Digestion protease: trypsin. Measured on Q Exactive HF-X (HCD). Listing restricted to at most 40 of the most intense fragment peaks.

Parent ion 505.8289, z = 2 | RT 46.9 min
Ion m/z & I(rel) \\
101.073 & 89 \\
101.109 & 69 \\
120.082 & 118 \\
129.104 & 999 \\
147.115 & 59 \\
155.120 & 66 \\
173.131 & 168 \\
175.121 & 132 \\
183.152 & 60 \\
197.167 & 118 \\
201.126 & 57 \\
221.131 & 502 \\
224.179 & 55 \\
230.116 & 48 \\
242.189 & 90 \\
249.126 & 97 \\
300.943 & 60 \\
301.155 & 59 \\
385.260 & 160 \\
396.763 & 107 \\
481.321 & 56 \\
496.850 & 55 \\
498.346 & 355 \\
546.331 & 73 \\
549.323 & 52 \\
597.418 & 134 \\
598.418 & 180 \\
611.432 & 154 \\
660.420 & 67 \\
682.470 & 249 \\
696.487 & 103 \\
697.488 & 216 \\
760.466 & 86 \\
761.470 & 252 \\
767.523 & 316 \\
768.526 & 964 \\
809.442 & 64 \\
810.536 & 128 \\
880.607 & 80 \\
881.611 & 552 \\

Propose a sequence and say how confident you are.
VTQAILPIR 0.99

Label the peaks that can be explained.
498.346 is y4, 682.470 is y6, 173.131 is a2, 385.260 is y3, 611.432 is y5, 175.121 is y1, 810.536 is y7, 101.073 is immonium Q, 201.126 is b2, 481.321 is y4-NH3

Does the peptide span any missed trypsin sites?
It has none.

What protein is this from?
DNA gyrase subunit B (gyrB, A0AB35FYF1, Leuconostoc gelidum), residues 472 to 480 (shared; other genes: 1).